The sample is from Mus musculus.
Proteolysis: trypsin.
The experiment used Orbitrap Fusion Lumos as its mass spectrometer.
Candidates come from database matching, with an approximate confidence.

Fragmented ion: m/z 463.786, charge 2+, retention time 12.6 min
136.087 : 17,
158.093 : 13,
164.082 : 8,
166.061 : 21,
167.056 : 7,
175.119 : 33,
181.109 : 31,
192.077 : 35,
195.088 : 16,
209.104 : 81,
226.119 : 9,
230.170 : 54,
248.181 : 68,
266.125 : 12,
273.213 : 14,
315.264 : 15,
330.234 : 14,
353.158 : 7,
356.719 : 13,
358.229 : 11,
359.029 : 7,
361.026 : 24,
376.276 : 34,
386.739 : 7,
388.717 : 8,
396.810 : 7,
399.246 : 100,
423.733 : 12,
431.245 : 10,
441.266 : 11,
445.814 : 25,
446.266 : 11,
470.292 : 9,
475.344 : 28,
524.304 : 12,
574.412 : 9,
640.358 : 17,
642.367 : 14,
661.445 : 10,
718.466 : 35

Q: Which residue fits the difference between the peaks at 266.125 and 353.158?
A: Peak-to-peak difference 87.033; matches serine (S), residue mass 87.032.

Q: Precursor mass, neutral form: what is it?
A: Neutral mass = 2 × (m/z − 1.00728) = 925.557 Da.

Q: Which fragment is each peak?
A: 376.276 y1 +K(tmt); 475.344 y2 +V; 574.412 y3 +V; 661.445 y4 +S; 718.466 y5 +G; 209.104 b2 +AH; 266.125 b3 +G; 353.158 b4 +S; 181.109 a2; 230.170 whole tag

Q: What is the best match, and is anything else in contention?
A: AHGSVVK(tmt)
How sure: high, 98%